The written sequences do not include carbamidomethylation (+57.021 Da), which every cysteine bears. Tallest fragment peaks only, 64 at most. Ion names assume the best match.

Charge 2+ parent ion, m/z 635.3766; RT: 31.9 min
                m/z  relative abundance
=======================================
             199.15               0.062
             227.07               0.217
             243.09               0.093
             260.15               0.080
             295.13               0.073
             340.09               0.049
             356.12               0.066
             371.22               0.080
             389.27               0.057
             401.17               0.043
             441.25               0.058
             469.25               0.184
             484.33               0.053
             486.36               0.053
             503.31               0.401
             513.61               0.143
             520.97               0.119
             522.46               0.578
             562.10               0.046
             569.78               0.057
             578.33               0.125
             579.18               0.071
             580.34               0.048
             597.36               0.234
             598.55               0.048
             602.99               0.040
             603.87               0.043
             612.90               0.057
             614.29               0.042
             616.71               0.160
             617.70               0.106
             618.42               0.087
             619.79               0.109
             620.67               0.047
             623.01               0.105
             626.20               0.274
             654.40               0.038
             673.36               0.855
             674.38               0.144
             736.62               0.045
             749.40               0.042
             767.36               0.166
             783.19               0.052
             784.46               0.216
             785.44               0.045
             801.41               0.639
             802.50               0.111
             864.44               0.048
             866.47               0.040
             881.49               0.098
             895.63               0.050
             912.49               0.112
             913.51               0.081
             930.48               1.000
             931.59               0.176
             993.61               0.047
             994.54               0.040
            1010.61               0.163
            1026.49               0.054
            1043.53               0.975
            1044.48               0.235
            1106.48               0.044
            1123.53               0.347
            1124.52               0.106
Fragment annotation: y8 930.48; y9 1043.53; y6 673.36; y7 801.41; y9^2 522.46; y4 503.31; b10 1123.53; precursor-H2O^2 626.20; y9 13C 1044.48; b5 597.36; b2 227.07; y7-NH3 784.46; b4 469.25; y8 13C 931.59; b7 767.36; b9 1010.61; y6 13C 674.38; y8-H2O 912.49; y7 13C 802.50; b10 13C 1124.52; b8 881.49; y2-NH3 243.09; y8-H2O 13C 913.51; y3-H2O 371.22; y2 260.15; a2 199.15; a4 441.25; y3 389.27; y9-NH3 1026.49; b3 340.09; b8-NH3 864.44; b5 13C 598.55; b9-NH3 993.61; y7-NH3 13C 785.44; b10-NH3 1106.48; y7^2 401.17; b7-H2O 749.40; b6 654.40
Putative peptide: LLIEQGINEIK (confidence 0.99)
Precursor mass error: +3.7 ppm | Matched intensity: 81% | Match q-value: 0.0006 | Source protein: Uncharacterized protein (Tb06.30P15.360, Q586H9) | Stretches of unproven order: none

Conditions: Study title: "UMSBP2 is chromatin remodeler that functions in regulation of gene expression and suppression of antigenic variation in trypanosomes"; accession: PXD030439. Source organism: Trypanosoma brucei. Experimental condition: material: cell lysate; treatment: affinity pull-down with TbUMSBP2 bait; extract: high-salt eluate, SDS-PAGE gel band, tryptic digest. Protein cleavage by trypsin. Tandem mass spectra were obtained on LTQ Orbitrap by means of CID fragmentation. MS2 resolution: low (0.5 m/z tolerance).